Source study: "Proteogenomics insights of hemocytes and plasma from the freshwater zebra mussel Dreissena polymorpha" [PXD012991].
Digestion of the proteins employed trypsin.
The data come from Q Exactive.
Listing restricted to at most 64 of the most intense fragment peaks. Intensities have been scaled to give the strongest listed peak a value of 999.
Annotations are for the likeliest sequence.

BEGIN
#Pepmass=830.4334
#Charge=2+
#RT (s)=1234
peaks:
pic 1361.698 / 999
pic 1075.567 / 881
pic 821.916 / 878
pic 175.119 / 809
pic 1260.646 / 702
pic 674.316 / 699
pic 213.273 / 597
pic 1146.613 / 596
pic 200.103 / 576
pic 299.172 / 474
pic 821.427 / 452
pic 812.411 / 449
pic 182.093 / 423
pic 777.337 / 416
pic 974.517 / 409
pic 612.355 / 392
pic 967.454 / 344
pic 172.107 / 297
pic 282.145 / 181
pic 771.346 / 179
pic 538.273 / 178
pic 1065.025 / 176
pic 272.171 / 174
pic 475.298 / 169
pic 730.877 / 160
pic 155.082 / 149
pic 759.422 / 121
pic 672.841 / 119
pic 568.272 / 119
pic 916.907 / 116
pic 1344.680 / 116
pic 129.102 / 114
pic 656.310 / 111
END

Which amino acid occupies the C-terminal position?
R = arginine.

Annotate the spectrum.
175.119 y1+; 475.298 y4+; 612.355 y5+; 759.422 y6+; 974.517 y8+; 1075.567 y9+; 1146.613 y10+; 1260.646 y11+; 1361.698 y12+; 730.877 y13++; 200.103 b2+; 299.172 b3+; 672.841 y12-NH3++; 182.093 b2-H2O+; 282.145 b3-NH3+; 568.272 b6-NH3+; 172.107 a2+; 821.427 precursor-H2O++; 821.916 precursor-NH3++

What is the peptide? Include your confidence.
QAVTNATNTFHATKR (0.99)